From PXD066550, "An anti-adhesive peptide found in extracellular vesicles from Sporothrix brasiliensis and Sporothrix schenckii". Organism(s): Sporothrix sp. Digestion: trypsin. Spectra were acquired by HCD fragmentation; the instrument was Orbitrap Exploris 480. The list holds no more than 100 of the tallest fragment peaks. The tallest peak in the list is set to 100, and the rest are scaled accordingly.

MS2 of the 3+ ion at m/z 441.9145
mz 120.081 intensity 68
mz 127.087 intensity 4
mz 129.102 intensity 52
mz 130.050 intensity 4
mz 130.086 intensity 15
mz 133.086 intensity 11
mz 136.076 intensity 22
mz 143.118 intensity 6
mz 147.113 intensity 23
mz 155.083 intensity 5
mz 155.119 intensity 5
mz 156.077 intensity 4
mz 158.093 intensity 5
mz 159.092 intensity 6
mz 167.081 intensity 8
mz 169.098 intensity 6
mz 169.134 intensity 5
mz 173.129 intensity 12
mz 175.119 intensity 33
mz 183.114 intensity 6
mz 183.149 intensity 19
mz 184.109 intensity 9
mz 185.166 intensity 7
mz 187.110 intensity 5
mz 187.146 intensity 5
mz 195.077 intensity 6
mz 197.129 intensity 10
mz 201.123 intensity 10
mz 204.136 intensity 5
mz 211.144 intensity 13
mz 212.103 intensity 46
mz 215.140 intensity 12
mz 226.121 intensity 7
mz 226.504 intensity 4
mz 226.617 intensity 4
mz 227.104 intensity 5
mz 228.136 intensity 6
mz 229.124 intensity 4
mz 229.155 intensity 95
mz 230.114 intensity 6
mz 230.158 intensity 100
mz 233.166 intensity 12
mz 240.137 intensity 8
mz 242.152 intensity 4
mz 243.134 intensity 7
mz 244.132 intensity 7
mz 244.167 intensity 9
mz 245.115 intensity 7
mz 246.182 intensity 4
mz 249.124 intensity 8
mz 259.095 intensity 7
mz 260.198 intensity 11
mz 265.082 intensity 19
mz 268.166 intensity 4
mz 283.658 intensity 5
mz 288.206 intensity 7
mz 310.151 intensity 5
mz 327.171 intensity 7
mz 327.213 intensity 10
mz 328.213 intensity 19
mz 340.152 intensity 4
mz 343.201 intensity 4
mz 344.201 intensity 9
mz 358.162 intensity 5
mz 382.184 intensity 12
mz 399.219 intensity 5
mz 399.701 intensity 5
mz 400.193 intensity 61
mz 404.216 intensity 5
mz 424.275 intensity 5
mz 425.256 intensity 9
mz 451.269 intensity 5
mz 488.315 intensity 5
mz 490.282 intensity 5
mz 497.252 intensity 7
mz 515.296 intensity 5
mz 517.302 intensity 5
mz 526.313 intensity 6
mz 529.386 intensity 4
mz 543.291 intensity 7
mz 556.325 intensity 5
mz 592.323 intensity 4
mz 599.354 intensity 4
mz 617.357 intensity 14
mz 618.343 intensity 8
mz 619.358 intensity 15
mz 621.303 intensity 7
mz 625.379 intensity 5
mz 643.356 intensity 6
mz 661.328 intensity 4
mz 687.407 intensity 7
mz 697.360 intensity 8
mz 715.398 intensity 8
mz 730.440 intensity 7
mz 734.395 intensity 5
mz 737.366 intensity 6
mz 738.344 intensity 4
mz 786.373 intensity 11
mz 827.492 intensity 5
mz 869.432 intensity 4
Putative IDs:
1) ERNPPIEEVIK	0.90
Modifications: none | Chemical formula: C58H98N16O19 | Intensity explained: 20%
Ions assigned: y1-18 at 129.102, y1-17 at 130.086, y1 at 147.113, b4(2+) at 249.124, y2 at 260.198, b3-18 at 382.184, b3 at 400.193, y4 at 488.315, b4 at 497.252, y5-18 at 599.354, y5 at 617.357, y6 at 730.440, y7 at 827.492